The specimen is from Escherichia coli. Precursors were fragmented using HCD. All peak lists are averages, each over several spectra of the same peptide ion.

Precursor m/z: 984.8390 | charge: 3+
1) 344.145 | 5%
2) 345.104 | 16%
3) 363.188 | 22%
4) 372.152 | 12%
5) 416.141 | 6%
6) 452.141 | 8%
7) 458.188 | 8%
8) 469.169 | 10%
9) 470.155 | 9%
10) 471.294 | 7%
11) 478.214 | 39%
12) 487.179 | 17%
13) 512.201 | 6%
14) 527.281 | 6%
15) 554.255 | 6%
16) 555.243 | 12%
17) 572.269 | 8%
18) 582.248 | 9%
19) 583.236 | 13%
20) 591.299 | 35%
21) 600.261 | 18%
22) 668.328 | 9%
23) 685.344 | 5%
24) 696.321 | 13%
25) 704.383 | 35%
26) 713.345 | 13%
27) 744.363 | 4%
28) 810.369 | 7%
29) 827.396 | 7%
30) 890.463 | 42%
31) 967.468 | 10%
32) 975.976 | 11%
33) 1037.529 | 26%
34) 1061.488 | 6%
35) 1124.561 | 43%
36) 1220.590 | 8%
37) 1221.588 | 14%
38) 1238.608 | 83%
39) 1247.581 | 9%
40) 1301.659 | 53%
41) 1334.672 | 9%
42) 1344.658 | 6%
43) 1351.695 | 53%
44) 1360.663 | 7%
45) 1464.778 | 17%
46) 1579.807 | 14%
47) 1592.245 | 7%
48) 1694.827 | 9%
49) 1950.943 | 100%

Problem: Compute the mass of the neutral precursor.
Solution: Using (m/z − 1.00728) × 3, the mass is 2951.495 Da.

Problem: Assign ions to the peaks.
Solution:
ion	m/z
y3	363.19
y4	478.21
y5	591.30
y6	704.38
y7	890.46
y8	1037.53
y9	1124.56
y10	1238.61
y11	1351.70
y12	1464.78
y13	1579.81
y14	1694.83
y17	1950.94
y17^2	975.98
y10-18	1220.59
y10-17	1221.59
y11-17	1334.67
y17-17^2	967.47
internal DDL	344.15
internal NDD	345.10
internal AAND	372.15
internal ANDD	416.14
internal NDDL	458.19
internal QITK	471.29

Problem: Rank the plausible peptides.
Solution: M[Oxidation]ITGIQITKAANDDLLNSFWLLDSEK
Chance of being right: 0.99

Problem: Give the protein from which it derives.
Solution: Autonomous glycyl radical cofactor (grcA, P68066), residues 1 to 26.

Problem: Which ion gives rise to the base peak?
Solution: The ion y17 gives the peak at m/z 1950.943; it corresponds to the last 17 residues (AANDDLLNSFWLLDSEK), charge 1+.

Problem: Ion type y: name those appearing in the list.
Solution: y3, y4, y5, y6, y7, y8, y9, y10, y11, y12, y13, y14 and y17.